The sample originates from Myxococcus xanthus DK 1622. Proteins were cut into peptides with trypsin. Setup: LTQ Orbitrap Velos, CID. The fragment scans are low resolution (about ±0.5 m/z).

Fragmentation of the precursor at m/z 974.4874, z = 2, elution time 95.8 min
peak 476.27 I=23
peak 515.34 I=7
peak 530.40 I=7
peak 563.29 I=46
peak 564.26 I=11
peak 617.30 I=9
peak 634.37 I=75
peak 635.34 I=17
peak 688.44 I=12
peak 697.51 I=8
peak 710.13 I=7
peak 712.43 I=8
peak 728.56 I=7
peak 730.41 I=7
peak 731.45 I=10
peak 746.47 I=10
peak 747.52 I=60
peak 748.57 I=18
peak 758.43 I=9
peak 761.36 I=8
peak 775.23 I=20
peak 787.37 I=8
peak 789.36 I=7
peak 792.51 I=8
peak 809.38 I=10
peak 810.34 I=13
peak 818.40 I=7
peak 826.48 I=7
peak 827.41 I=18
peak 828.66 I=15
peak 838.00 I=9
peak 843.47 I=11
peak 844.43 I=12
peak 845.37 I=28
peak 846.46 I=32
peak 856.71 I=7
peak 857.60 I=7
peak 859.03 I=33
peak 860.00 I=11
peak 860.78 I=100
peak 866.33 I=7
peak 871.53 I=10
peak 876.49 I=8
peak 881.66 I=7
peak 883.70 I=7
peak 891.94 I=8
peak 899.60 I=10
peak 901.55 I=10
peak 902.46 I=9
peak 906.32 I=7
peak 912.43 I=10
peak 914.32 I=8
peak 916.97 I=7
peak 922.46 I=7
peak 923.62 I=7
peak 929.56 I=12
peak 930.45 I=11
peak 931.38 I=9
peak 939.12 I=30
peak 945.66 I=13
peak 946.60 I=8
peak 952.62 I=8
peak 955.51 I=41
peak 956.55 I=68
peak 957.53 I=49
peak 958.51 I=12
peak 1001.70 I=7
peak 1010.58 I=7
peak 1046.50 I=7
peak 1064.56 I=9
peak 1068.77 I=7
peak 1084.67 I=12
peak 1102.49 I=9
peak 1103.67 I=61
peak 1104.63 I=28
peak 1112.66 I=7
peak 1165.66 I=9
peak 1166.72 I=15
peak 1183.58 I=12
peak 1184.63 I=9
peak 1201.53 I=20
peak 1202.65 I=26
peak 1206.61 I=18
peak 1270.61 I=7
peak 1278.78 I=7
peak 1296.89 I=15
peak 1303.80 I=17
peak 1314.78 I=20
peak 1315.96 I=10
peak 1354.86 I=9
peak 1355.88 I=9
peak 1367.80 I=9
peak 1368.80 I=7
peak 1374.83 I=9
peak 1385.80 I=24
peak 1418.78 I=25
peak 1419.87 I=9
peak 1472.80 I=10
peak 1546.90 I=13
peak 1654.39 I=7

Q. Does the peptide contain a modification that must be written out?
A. No, none to report.

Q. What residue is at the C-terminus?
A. That is arginine (R).

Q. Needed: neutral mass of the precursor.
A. 1946.960 Da, found by subtracting 1.00728 from the m/z and multiplying the difference by 2.

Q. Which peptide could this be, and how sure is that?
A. SADQGADTVEQVIASTLSR, near certain

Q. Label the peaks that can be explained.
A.
476.27  y4
563.29  y5
564.26  y5 isotope
617.30  a7 or y6-NH3
634.37  y6
635.34  y6 isotope
710.13  y13++
730.41  y7-NH3
747.52  y7
748.57  y7 isotope
827.41  b9-H2O
838.00  y16++
845.37  b9
846.46  y8
1102.49  b11
1103.67  y10
1104.63  y10 isotope
1183.58  b12-H2O
1201.53  b12
1202.65  y11
1303.80  y12
1314.78  b13
1315.96  b13 isotope
1385.80  b14
1418.78  y13
1419.87  y13 isotope
1472.80  b15 or y14-NH3
1546.90  y15